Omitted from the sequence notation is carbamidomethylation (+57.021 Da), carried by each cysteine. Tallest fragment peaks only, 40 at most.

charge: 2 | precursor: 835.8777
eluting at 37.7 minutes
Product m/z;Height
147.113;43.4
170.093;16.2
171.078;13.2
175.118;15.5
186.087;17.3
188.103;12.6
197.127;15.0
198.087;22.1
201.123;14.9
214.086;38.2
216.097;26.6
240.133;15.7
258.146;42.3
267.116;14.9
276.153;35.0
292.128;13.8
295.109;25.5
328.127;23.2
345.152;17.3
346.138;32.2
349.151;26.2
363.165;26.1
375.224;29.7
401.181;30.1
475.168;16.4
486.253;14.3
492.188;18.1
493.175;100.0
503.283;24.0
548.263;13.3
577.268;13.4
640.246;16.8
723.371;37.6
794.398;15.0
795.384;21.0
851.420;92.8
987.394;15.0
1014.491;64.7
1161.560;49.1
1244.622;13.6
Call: QSFM[Oxidation]FYGAGYQVEK
Probability: 0.99
PTMs: oxidation on M4
Molecular formula: C77H107N17O23S
Theoretical neutral mass: 1669.7446 Da
Mass error: -2.3 ppm
Explained intensity: 76%
Bonds covered: 11 of 13
Assignments: y1 147.113 | int GAG 186.087 | a2 188.103 | b2-H2O 198.087 | b2 216.097 | y2-H2O 258.146 | int FM[Oxidation]-CO 267.116 | y2 276.153 | int YQ 292.128 | int FM[Oxidation] 295.109 | b3-H2O 345.152 | b3-NH3 346.138 | int GYQ 349.151 | b3 363.165 | y3 375.224 | y4-NH3 486.253 | b4-H2O 492.188 | b4-NH3 493.175 | y4 503.283 | b5-NH3 640.246 | y6 723.371 | y7 794.398 | y8 851.420 | b9-H2O 987.394 | y9 1014.491 | y10 1161.560

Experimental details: In terms of species, the sample is from Homo sapiens. The study compares the proteome of whole ejaculate with the proteomes of seminal plasma and spermatozoa separated from the same ejaculate. The aim is to judge whether ejaculate can serve as a simple specimen for protein markers of male fertility. Semen came from three healthy normozoospermic fertile donors; each fraction was measured by label-free shotgun proteomics with technical replicate injections. Recorded for this sample: material: whole ejaculate; clinical group: healthy normozoospermic fertile. Digestion: trypsin. Measured on Q Exactive HF.